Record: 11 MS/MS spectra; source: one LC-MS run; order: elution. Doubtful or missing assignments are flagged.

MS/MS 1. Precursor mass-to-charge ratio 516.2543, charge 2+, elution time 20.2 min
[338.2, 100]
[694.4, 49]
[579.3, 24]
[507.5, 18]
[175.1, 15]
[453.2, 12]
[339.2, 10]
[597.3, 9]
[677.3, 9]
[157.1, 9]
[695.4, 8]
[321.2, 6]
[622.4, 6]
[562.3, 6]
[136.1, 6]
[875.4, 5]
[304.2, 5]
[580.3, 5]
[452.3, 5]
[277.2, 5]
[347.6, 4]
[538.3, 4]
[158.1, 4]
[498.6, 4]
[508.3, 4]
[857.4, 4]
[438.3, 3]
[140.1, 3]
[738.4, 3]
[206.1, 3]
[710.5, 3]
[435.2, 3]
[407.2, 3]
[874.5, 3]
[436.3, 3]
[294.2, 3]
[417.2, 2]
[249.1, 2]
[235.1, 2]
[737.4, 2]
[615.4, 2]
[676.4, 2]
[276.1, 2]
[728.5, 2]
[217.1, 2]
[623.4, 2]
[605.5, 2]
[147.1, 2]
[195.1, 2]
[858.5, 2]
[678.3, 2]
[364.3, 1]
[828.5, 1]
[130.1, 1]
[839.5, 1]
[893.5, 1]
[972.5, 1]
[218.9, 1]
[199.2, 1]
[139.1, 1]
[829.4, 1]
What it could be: {"RHGLDN[+0.9840]YR": 0.99}
Modified residues: deamidation on N6; Measured neutral mass: 1030.494 Da
Fragment ions: 175.1: y1+, 338.2: y2+, 453.2: y3+, 738.4: y6+, 875.4: y7+, 438.3: y7++, 294.2: b2+, 579.3: b5+, 694.4: b6+, 157.1: y1-H2O+, 321.2: y2-NH3+, 435.2: y3-H2O+, 277.2: b2-NH3+, 562.3: b5-NH3+, 676.4: b6-H2O+, 677.3: b6-NH3+, 507.5: p-H2O++, 136.1: Imm-Y, 580.3: b5+ M+1, 678.3: b6-NH3+ M+1, 695.4: b6+ M+1

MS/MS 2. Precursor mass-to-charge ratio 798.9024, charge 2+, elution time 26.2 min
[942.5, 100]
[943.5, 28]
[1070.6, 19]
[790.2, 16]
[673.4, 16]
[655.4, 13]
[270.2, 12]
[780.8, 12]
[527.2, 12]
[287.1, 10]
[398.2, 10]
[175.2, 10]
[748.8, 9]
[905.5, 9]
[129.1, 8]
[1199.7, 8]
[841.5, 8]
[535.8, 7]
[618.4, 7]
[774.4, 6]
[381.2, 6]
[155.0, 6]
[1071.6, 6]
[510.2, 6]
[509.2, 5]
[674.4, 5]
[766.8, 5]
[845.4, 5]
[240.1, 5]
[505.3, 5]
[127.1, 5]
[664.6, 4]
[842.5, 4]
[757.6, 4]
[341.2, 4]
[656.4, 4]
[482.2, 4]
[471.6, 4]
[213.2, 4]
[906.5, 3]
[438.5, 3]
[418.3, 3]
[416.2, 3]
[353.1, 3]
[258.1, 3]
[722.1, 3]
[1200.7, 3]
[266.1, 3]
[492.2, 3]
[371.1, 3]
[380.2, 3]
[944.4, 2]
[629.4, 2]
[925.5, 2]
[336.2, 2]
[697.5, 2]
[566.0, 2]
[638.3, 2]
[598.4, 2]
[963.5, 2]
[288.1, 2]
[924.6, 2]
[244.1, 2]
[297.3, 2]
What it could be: {"GPDQQ[+0.9840]KPAGVLSGGER": 0.99}
Modified residues: deamidation on Q5; Measured neutral mass: 1595.790 Da
Fragment ions: 175.2: y1+, 418.3: y4+, 505.3: y5+, 618.4: y6+, 774.4: y8+, 845.4: y9+, 942.5: y10+, 1070.6: y11+, 535.8: y11++, 1199.7: y12+, 155.0: b2+, 270.2: b3+, 398.2: b4+, 527.2: b5+, 655.4: b6+, 287.1: y2-NH3+, 925.5: y10-NH3+, 380.2: b4-H2O+, 381.2: b4-NH3+, 509.2: b5-H2O+, 510.2: b5-NH3+, 638.3: b6-NH3+, 127.1: a2+, 790.2: p-H2O++, 656.4: b6+ M+1, 943.5: y10+ M+1, 1071.6: y11+ M+1, 1200.7: y12+ M+1

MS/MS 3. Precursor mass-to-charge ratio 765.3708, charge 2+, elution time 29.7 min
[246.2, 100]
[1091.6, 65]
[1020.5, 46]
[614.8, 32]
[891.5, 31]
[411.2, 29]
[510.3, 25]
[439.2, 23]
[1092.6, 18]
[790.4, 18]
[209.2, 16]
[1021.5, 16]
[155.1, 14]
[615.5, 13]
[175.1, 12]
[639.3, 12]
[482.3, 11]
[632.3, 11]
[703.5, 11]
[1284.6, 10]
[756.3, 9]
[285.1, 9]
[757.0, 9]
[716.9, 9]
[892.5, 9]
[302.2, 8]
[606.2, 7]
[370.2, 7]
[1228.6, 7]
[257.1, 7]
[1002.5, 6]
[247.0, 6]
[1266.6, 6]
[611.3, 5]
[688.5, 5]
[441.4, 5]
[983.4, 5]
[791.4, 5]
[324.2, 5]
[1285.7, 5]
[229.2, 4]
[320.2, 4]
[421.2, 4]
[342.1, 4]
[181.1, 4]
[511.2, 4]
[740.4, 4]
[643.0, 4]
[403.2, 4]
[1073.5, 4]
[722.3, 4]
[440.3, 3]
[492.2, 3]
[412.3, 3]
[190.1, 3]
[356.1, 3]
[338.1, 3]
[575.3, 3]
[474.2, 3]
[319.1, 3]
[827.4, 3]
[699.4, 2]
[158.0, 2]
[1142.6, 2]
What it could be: {"PGFHAETSAGTIDAR": 0.99}
Modified residues: none; Measured neutral mass: 1528.727 Da
Fragment ions: 175.1: y1+, 246.2: y2+, 474.2: y4+, 575.3: y5+, 632.3: y6+, 703.5: y7+, 790.4: y8+, 891.5: y9+, 1020.5: y10+, 1091.6: y11+, 1228.6: y12+, 614.8: y12++, 688.5: y13++, 716.9: y14++, 155.1: b2+, 302.2: b3+, 439.2: b4+, 510.3: b5+, 639.3: b6+, 740.4: b7+, 827.4: b8+, 1284.6: b13+, 158.0: y1-NH3+, 229.2: y2-NH3+, 1002.5: y10-H2O+, 1073.5: y11-H2O+, 285.1: b3-NH3+, 421.2: b4-H2O+, 492.2: b5-H2O+, 722.3: b7-H2O+, 1266.6: b13-H2O+, 411.2: a4+, 482.3: a5+, 611.3: a6+, 756.3: p-H2O++, 440.3: b4+ M+1, 511.2: b5+ M+1, 791.4: y8+ M+1, 892.5: y9+ M+1, 1021.5: y10+ M+1, 1092.6: y11+ M+1, 1285.7: b13+ M+1

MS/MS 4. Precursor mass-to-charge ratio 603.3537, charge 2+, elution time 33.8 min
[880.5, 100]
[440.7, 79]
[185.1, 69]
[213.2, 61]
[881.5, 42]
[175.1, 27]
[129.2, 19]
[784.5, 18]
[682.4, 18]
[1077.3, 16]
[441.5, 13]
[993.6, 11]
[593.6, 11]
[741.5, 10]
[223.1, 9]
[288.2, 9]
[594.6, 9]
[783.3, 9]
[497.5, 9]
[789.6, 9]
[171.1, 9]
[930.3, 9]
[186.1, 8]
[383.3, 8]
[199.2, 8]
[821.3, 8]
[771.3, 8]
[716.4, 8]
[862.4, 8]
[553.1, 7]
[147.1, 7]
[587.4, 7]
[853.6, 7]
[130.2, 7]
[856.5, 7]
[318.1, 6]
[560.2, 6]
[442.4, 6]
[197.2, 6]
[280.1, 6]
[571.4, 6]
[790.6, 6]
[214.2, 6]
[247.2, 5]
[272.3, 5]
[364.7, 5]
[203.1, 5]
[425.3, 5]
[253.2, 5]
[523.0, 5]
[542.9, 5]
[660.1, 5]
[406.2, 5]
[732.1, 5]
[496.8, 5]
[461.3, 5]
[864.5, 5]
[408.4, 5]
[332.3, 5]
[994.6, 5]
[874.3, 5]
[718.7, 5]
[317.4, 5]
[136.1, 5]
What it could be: {"VLIPTQ[+0.9840]QHIR": 0.85, "VLIPTQQ[+0.9840]HIR": 0.15}
Modified residues: deamidation on Q6; Measured neutral mass: 1204.693 Da
Fragment ions (top candidate): 175.1: y1+, 288.2: y2+, 425.3: y3+, 553.1: y4+, 682.4: y5+, 783.3: y6+, 880.5: y7+, 440.7: y7++, 993.6: y8+, 497.5: y8++, 213.2: b2+, 383.3: y6-H2O++, 862.4: y7-H2O+, 185.1: a2+, 881.5: y7+ M+1, 994.6: y8+ M+1

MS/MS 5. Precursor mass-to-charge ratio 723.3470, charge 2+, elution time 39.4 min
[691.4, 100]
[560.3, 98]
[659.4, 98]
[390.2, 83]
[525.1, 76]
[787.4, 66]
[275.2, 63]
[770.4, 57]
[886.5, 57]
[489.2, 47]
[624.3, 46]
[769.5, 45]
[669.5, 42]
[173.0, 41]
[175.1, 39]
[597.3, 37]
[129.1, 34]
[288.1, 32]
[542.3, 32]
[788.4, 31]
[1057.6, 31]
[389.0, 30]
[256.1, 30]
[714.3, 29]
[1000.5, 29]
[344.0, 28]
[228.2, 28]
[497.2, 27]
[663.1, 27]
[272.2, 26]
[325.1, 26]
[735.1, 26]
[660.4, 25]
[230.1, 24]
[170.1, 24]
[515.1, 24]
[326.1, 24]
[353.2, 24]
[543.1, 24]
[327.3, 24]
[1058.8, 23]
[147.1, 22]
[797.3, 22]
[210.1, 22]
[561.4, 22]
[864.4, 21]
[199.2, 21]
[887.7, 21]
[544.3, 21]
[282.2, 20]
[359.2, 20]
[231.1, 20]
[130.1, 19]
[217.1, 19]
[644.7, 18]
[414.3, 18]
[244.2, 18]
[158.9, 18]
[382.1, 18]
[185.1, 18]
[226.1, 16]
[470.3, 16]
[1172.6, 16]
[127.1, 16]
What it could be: {"N[+0.9840]GTDGNVQVAVDGAK": 0.98}
Modified residues: deamidation on N1; Measured neutral mass: 1444.679 Da
Fragment ions: 147.1: y1+, 275.2: y3+, 390.2: y4+, 489.2: y5+, 560.3: y6+, 659.4: y7+, 787.4: y8+, 886.5: y9+, 1000.5: y10+, 1057.6: y11+, 1172.6: y12+, 173.0: b2+, 129.1: y1-H2O+, 256.1: b3-H2O+, 542.3: y6-H2O+ or b6-H2O+, 714.3: p-H2O++, 561.4: y6+ M+1, 660.4: y7+ M+1, 788.4: y8+ M+1, 887.7: y9+ M+1, 1058.8: y11+ M+1

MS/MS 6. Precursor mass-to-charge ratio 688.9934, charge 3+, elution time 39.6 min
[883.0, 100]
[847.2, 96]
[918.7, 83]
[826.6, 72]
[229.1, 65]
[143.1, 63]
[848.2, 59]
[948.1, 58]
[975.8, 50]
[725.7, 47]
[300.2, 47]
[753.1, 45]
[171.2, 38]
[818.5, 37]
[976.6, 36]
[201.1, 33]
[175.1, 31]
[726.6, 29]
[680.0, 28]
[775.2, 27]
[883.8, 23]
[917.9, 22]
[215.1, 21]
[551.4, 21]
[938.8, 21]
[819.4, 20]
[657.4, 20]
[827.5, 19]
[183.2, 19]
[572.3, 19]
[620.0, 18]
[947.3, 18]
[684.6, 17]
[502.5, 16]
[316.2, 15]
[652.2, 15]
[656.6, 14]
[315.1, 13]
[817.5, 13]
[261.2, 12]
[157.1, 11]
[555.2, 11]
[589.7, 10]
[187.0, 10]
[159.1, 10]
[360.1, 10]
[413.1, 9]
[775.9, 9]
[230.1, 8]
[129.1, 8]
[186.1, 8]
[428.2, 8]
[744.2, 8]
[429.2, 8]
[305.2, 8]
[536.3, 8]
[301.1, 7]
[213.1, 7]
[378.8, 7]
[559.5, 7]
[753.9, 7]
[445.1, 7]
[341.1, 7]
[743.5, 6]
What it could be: {"AVELFHEEHERDYSFR at M+1": 0.99}
Modified residues: none; Measured neutral mass: 2063.958 Da (M+1 peak)
Fragment ions: 175.1: y1+, 572.3: y4+, 620.0: y9++, 684.6: y10++, 753.1: y11++, 502.5: y11+++, 826.6: y12++, 551.4: y12+++, 883.0: y13++, 947.3: y14++, 171.2: b2+, 300.2: b3+, 157.1: y1-H2O+, 305.2: y2-NH3+, 817.5: y12-H2O++, 143.1: a2+, 555.2: y8++ or y4-NH3+

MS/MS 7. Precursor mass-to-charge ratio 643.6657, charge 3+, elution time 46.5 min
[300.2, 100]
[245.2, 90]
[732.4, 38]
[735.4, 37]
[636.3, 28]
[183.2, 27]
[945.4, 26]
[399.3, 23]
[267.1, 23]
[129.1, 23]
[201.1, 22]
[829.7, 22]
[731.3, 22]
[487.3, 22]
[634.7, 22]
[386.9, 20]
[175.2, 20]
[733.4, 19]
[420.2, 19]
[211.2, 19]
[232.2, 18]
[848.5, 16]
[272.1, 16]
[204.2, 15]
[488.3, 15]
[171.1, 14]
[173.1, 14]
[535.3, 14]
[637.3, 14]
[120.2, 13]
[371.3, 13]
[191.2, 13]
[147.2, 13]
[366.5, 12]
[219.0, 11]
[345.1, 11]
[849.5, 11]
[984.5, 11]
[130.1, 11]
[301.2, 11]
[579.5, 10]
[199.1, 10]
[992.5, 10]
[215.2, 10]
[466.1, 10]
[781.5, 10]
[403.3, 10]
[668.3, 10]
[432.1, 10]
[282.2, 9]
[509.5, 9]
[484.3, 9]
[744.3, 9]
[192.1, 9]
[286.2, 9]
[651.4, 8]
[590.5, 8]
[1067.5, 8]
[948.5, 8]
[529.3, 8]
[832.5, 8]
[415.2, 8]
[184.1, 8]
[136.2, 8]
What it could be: {"IGATVHAMTTPLVTDSEGK at M+1": 0.99}
Modified residues: none; Measured neutral mass: 1927.975 Da (M+1 peak)
Fragment ions: 147.2: y1+, 204.2: y2+, 420.2: y4+, 535.3: y5+, 636.3: y6+, 735.4: y7+, 848.5: y8+, 945.4: y9+, 171.1: b2+, 781.5: b8+, 129.1: y1-H2O+, 637.3: y6+ M+1, 849.5: y8+ M+1

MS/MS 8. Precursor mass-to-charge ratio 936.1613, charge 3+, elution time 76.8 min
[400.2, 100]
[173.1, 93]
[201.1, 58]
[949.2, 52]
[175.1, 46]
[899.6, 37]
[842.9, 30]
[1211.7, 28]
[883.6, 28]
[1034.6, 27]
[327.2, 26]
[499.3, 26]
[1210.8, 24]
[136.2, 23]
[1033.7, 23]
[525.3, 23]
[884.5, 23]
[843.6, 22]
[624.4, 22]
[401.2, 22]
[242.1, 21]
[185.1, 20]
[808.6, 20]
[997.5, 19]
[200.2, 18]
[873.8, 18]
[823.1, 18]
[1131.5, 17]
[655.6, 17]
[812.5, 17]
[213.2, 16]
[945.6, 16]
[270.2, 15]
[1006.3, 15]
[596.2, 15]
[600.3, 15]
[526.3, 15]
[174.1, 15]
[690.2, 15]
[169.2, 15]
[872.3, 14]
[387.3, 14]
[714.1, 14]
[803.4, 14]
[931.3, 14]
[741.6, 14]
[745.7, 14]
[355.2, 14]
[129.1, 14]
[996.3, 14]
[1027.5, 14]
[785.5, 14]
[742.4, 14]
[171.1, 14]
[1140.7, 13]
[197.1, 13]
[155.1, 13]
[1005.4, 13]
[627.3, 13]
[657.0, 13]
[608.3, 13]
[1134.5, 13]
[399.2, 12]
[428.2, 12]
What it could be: {"TVADPGSLGIVLGGSGN[+0.9840]GEQIAANKVPGAR": 0.75}
Measured neutral mass: 2805.462 Da
Fragment ions: 175.1: y1+, 400.2: y4+, 499.3: y5+, 812.5: y8+, 883.6: y9+, 785.5: y16++, 1005.4: y21++, 1210.8: y26++, 201.1: b2+, 387.3: b4+, 173.1: a2+, 1033.7: y22++ or b23++, 401.2: y4+ M+1

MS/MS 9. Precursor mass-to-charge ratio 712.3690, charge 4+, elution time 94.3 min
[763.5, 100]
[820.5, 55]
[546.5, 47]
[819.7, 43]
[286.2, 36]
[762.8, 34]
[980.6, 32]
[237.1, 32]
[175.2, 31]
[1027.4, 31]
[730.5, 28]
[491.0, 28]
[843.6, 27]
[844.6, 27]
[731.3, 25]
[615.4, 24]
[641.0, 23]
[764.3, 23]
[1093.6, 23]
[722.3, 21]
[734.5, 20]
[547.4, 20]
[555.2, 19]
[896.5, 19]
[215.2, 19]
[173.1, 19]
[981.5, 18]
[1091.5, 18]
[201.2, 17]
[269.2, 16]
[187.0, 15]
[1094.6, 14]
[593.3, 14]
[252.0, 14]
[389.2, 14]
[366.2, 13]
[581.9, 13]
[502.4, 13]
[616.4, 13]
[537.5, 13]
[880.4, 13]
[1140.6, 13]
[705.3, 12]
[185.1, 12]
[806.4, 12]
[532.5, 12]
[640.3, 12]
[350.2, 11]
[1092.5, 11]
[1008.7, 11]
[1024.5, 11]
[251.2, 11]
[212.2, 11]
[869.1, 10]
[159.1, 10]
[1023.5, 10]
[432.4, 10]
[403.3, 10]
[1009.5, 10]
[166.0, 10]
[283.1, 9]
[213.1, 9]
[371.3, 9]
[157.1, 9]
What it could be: {"VHLDQETGQTVIGGMGELHLDILVDR at M+1": 0.99}
Modified residues: none; Measured neutral mass: 2845.447 Da (M+1 peak)
Fragment ions: 175.2: y1+, 389.2: y3+, 502.4: y4+, 615.4: y5+, 730.5: y6+, 843.6: y7+, 980.6: y8+, 491.0: y8++, 1093.6: y9+, 734.5: y13++, 762.8: y14++, 819.7: y15++, 869.1: y16++, 237.1: b2+, 350.2: b3+, 593.3: b5+, 722.3: b6+, 880.4: b8+, 555.2: b10++, 157.1: y1-H2O+, 705.3: b6-NH3+, 1091.5: b10-H2O+, 981.5: y8+ M+1, 1094.6: y9+ M+1

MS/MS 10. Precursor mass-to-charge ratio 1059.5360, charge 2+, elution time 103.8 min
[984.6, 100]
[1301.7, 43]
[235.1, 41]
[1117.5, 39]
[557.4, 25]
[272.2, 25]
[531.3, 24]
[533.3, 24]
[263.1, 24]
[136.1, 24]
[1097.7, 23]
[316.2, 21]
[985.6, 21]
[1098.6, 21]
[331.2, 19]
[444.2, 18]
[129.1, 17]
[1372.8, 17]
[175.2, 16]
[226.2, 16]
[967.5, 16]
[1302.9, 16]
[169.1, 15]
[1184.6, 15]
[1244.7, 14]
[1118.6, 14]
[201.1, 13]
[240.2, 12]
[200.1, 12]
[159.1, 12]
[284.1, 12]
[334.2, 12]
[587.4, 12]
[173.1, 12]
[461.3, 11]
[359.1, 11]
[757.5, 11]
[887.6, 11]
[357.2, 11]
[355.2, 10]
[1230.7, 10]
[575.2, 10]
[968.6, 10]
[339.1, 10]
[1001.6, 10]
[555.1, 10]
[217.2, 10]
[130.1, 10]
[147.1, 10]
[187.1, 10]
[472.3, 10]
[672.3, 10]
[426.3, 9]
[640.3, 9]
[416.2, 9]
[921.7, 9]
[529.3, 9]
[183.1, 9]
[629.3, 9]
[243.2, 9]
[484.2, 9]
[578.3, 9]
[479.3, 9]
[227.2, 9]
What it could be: {"DKDGN[+0.9840]DIELPVFGSVAEAIK": 0.65, "DKDGNDIELPVFGSVAEAIK at M+1": 0.20}
Measured neutral mass: 2117.057 Da
Fragment ions (top candidate): 147.1: y1+, 921.7: y9+, 1117.5: y11+, 1230.7: y12+, 359.1: b3+, 416.2: b4+, 1001.6: b9+, 129.1: y1-H2O+, 243.2: y2-NH3+, 226.2: b2-H2O+, 629.3: b6-NH3+, 984.6: b9-NH3+, 331.2: y3+ or a3+, 531.3: y5+ or b5+, 985.6: b9-NH3+ M+1, 1118.6: y11+ M+1

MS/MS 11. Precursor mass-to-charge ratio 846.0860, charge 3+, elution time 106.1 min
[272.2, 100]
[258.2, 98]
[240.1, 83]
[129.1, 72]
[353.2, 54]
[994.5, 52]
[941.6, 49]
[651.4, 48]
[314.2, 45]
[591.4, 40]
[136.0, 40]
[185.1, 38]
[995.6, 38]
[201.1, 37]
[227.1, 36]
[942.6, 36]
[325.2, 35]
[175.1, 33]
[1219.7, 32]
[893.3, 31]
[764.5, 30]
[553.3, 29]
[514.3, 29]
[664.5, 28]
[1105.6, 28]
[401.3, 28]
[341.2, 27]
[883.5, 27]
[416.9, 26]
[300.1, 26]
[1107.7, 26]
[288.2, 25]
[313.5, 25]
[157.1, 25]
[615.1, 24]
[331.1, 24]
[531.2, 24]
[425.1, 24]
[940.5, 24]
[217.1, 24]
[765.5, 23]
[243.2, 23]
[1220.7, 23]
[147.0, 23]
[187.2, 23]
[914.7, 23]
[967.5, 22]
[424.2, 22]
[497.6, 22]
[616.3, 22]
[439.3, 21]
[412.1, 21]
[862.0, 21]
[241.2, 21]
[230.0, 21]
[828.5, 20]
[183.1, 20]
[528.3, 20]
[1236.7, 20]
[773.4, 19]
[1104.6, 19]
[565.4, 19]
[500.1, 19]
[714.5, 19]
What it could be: {"EQIAELMSSYFELTELHIEPR at M+1": 0.99}
Modified residues: none; Measured neutral mass: 2535.236 Da (M+1 peak)
Fragment ions: 175.1: y1+, 272.2: y2+, 401.3: y3+, 201.1: y3++, 514.3: y4+, 651.4: y5+, 764.5: y6+, 893.3: y7+, 994.5: y8+, 1107.7: y9+, 1236.7: y10+, 258.2: b2+, 157.1: y1-H2O+, 240.1: b2-H2O+, 353.2: b3-H2O+, 424.2: b4-H2O+, 425.1: b4-NH3+, 553.3: b5-H2O+, 136.0: Imm-Y, 995.6: y8+ M+1

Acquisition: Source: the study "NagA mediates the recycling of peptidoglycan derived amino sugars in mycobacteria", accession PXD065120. The analysed material came from Mycolicibacterium smegmatis. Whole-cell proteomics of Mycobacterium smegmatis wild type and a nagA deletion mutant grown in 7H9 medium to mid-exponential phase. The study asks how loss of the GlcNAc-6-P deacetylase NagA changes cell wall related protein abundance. Peptides were produced with trypsin as the protease. Data were collected on Orbitrap Fusion. Fragment m/z values are accurate only to about 0.5.